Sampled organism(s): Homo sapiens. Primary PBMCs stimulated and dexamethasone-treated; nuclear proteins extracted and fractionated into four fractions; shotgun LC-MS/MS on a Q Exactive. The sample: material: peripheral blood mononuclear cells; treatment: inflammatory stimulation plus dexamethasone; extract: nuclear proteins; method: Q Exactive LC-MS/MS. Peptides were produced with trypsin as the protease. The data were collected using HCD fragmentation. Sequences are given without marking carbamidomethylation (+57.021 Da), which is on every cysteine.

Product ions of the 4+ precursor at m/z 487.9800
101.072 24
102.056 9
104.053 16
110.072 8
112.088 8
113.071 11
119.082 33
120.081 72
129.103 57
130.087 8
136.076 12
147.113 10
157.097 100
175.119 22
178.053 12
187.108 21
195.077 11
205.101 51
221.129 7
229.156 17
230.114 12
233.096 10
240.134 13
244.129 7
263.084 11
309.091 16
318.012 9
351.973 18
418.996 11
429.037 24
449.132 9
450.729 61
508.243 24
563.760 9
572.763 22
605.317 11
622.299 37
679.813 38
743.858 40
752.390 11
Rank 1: TMTQKDVEDMFSRFGR with an M+1 precursor, 70%; else TMTQ(+0.98)KDVEDMFSRFGR, 15%
The 1 Da shift has two readings: isotope or deamidation.
Protein match: ELAV-like protein 1 (ELAVL1, Q15717)
Organism: Homo sapiens
Marked peaks under the best match:
- 175.119: y1+
- 450.729: y7++
- 508.243: y8++
- 572.763: y9++
- 622.299: y10++
- 679.813: y11++
- 743.858: y12++
- 233.096: b2+
- 605.317: y5-NH3+
- 752.390: y6-NH3+
- 563.760: y9-H2O++
- 205.101: a2+
- 230.114: TQ internal
- 244.129: KD internal
- 101.072: Q immonium
- 102.056: E immonium
- 104.053: M immonium
- 112.088: R-NH3 immonium
- 120.081: F immonium